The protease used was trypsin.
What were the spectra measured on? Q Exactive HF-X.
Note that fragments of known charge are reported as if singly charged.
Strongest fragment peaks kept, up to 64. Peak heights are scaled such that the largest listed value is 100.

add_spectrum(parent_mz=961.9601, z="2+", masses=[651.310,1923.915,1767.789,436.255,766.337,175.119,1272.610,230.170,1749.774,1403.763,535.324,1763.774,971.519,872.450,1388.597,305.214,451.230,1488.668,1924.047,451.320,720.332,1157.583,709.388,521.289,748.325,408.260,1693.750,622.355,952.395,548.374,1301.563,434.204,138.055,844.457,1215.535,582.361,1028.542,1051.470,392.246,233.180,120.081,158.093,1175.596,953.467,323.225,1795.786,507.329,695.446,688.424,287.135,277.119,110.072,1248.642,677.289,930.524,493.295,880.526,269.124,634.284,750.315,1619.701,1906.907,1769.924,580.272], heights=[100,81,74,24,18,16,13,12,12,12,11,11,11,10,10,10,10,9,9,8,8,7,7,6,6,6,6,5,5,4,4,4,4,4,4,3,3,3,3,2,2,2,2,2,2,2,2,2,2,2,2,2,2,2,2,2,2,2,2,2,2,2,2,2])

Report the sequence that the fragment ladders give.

Precursor record: m/z 961.9601 | charge 2+ | neutral mass 1921.906 Da.

y ions, from the C-terminus, starting at water plus a proton (19.018):
y1 175.119: +156.101 = R
y3 451.230: +276.111 = perhaps E + F (order unknown)
y4 580.272: +129.042 = E
y5 651.310: +71.038 = A
y6 766.337: +115.027 = a mass that would fit D
y8 952.395: +186.058 = perhaps A + D, or E + G (order unknown)
y9 1051.470: +99.075 = V
y11 1301.563: +250.093 = perhaps S + Y (order unknown)
y12 1388.597: +87.034 = S
The gap from the last y ion to the whole peptide (MH+) is 534.32, which corresponds to perhaps E + T, or M + V, after taking off the terminal +304.21 (order unknown)

b series, N-terminal end first, starting from the mass of a proton (1.007):
b1 436.255: +435.248 = M with the terminal +304.21
b2 535.324: +99.069 = V
b3 622.355: +87.031 = S
b4 709.388: +87.033 = S
b5 872.450: +163.062 = Y
b6 971.519: +99.069 = V
b7 1028.542: +57.023 = G
b8 1157.583: +129.041 = E
b9 1272.610: +115.027 = a mass that would fit D

Partial sequence: [TMTpro]-MVSSYVGE<115.027>AE<276.111>R.

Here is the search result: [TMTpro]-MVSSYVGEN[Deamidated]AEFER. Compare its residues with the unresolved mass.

N[Deamidated] accounts for the 115.027 gap (calc. 115.027).
FE accounts for the 276.111 gap (calc. 276.111).
Total: 1921.905 Da calculated, 1921.906 Da from the precursor.

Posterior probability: 99%
Marked peaks:
- 651.310: y5
- 436.255: b1
- 766.337: y6
- 175.119: y1
- 1272.610: b9
- 535.324: b2
- 971.519: b6
- 872.450: b5
- 1388.597: y12
- 305.214: tag ion
- 451.230: y3
- 1157.583: b8
- 709.388: b4
- 748.325: y6-H2O
- 408.260: a1
- 622.355: b3
- 952.395: y8
- 1301.563: y11
- 434.204: y3-NH3
- 844.457: a5
- 1028.542: b7
- 1051.470: y9
- 120.081: imm(F)
- 158.093: y1-NH3
- 507.329: a2
- 287.135: y2-NH3
- 277.119: int EF
- 634.284: y5-NH3
- 580.272: y4